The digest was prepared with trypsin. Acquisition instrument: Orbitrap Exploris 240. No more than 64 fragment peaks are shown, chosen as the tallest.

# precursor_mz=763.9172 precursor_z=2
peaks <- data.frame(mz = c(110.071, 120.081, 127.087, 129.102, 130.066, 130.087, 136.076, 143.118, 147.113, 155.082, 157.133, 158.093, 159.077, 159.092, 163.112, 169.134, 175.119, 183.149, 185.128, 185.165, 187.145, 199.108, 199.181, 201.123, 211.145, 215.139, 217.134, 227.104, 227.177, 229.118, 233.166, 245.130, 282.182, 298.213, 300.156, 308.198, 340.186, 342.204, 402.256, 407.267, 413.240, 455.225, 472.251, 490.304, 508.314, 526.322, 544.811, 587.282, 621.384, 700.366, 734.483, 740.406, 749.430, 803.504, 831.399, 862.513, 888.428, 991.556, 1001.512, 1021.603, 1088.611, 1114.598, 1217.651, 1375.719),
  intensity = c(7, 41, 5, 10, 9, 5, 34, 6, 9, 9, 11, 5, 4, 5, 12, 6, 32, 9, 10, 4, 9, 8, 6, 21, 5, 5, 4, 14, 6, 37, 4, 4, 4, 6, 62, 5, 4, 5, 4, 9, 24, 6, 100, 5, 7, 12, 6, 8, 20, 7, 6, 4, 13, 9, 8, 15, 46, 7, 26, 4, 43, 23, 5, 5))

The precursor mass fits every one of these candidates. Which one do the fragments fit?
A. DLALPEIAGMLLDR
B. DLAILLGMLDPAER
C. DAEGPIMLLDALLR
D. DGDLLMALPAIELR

B. Matching the b and y ions to the spectrum gives 5 for A, 12 for B, 2 for C and 1 for D.

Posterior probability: 99%
Peaks accounted for:
int LA-CO 157.133
y1-NH3 158.093
y1 175.119
int LA 185.128
int IL-CO 199.181
a2 201.123
int IL 227.177
b2 229.118
int ML 245.130
int LAI 298.213
b3 300.156
b4 413.240
y4-NH3 455.225
y4 472.251
b5-H2O 508.314
b5 526.322
y5 587.282
y6 700.366
y7 831.399
y8 888.428
y9 1001.512
y10 1114.598